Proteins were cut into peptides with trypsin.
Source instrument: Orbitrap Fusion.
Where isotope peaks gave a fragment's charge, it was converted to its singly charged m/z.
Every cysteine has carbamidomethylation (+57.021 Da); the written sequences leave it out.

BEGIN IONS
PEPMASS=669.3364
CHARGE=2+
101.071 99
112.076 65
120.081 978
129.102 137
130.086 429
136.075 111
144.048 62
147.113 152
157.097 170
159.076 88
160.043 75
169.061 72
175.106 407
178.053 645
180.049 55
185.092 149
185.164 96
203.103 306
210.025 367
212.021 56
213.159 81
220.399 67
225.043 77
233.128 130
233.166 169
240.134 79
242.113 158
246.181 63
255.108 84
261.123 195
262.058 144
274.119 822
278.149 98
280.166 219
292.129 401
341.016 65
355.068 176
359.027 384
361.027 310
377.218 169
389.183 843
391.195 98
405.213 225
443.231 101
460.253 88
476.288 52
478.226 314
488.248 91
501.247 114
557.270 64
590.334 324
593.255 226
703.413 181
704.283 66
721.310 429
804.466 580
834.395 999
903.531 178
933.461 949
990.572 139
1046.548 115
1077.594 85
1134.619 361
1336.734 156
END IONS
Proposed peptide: GSFIVLQDSSER (near certain)
Mods: none | Formula: C57H92N16O21 | Bonds covered: 7 of 11 | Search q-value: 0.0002 | Residues whose order the peaks leave open: G1-F3, S10-R12
Marked peaks:
391.20: y3 +SER
478.23: y4 +S
593.26: y5 +D
721.31: y6 +Q
834.40: y7 +L
933.46: y8 +V
1046.55: y9 +I
292.13: b3 +GSF
405.21: b4 +I
704.28: y6-NH3
274.12: b3-H2O
377.22: a4
101.07: imm Q
120.08: imm F